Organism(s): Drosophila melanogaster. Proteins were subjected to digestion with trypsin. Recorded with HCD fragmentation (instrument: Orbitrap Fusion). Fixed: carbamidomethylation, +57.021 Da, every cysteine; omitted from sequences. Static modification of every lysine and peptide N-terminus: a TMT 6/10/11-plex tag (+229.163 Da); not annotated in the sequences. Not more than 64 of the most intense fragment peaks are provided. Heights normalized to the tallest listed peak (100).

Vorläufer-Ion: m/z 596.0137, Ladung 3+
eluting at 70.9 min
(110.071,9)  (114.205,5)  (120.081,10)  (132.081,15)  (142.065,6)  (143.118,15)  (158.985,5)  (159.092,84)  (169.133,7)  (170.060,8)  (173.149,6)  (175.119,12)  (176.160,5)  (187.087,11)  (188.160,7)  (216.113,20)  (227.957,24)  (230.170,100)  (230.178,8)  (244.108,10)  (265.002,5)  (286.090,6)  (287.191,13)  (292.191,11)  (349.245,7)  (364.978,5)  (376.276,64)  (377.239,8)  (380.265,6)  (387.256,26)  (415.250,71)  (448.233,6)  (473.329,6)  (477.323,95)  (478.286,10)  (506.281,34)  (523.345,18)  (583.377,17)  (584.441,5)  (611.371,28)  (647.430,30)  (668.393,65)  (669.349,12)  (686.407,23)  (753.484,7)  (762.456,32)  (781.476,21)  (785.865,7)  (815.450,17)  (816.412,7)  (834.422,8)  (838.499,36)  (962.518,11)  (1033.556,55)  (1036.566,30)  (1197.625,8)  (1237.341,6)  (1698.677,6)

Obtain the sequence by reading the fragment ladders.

Precursor record: m/z 596.0137 | charge 3+ | neutral mass 1785.019 Da.

y fragments, read from the C-terminus, starting with one water and one proton (19.018):
y1 376.276: +357.258 = K(+229.16)
y2 477.323: +101.047 = T
y4 647.430: +170.107 = a gap, perhaps A + V, or G + L/I
y5 762.456: +115.026 = D
Step from the final y ion to the whole peptide (MH+): 1023.57 = a stretch of undetermined residues

Start at 1.007 (a proton) and follow the b series from the N-terminus:
b1 287.191: +286.184 = G with the terminal +229.16
b2 415.250: +128.059 = Q
b4 611.371: +196.121 = a gap, perhaps P + V
b5 668.393: +57.022 = G
b6 781.476: +113.083 = L/I
b7 838.499: +57.023 = G

Joining the ladders at b 838.499 and y 762.456: 186.08 = W

Reading, N- to C-terminus: GQ(196.121 Da)GLGWD(170.107 Da)TK (unresolved stretches are given as masses). I and L are not distinguished.

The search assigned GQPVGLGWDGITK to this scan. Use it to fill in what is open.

- PV: calculated 196.121, observed 196.121
- GI: calculated 170.106, observed 170.107
The peptide's calculated mass is 1785.019 Da.

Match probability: 99%
Ion assignments: 159.092 is W immonium, 216.113 is int GW-CO, 230.170 is whole tag, 244.108 is int GW, 287.191 is b1, 376.276 is y1, 387.256 is a2, 415.250 is b2, 477.323 is y2, 583.377 is a4, 611.371 is b4, 647.430 is y4, 668.393 is b5, 753.484 is a6, 762.456 is y5, 781.476 is b6, 838.499 is b7